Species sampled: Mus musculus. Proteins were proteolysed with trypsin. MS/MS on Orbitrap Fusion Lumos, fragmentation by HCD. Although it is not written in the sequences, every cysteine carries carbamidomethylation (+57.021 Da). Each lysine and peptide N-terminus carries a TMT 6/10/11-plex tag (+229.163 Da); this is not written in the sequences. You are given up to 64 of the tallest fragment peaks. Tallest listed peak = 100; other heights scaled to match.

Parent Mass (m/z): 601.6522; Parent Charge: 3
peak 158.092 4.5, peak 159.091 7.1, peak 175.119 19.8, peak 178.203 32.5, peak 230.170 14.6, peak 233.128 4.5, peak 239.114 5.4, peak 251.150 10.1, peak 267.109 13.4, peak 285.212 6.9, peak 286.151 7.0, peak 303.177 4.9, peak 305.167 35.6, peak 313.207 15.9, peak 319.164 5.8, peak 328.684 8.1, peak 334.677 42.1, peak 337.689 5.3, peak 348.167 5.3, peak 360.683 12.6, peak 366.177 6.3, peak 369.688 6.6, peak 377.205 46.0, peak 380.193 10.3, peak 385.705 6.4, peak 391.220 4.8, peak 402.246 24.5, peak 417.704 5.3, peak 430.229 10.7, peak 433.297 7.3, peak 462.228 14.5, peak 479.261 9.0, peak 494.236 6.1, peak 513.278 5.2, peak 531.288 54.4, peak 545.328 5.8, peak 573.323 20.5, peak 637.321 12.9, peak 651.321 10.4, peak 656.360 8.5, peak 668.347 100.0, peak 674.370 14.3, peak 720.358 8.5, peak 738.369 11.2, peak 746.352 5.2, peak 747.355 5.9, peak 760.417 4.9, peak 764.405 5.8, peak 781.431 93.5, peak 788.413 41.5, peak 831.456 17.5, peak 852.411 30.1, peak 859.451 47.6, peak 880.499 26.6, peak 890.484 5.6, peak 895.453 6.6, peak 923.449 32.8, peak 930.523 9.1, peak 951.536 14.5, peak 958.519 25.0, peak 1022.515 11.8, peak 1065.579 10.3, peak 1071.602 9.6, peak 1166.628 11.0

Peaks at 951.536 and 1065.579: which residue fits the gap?
gap=114.043; residue=asparagine (N); residue mass=114.043

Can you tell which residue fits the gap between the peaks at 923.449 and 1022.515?
The spacing of 99.066 matches valine (V), whose residue mass is 99.068.

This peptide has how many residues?
Number of residues: 13.

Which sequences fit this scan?
M[+15.9949]PYTNAVIHEVQR (99%)

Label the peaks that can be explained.
158.092: y1-NH3
175.119: y1
230.170: whole tag
239.114: int. HE-CO
251.150: int. IH
267.109: int. HE
286.151: y2-NH3
303.177: y2
334.677: y5^2
348.167: int. HEV-H2O
366.177: int. HEV
377.205: b1
380.193: int. IHE
391.220: y6^2
402.246: y3
479.261: int. VIHE
494.236: int. HEVQ
513.278: y4-H2O
531.288: y4
573.323: b3-CH4SO
637.321: b3
651.321: y5-NH3
668.347: y5
674.370: b4-CH4SO
720.358: b4-H2O
738.369: b4
764.405: y6-NH3
781.431: y6
788.413: b5-CH4SO
852.411: b5
859.451: b6-CH4SO
880.499: y7
895.453: a6
923.449: b6
951.536: y8
958.519: b7-CH4SO
1022.515: b7
1065.579: y9
1071.602: b8-CH4SO
1166.628: y10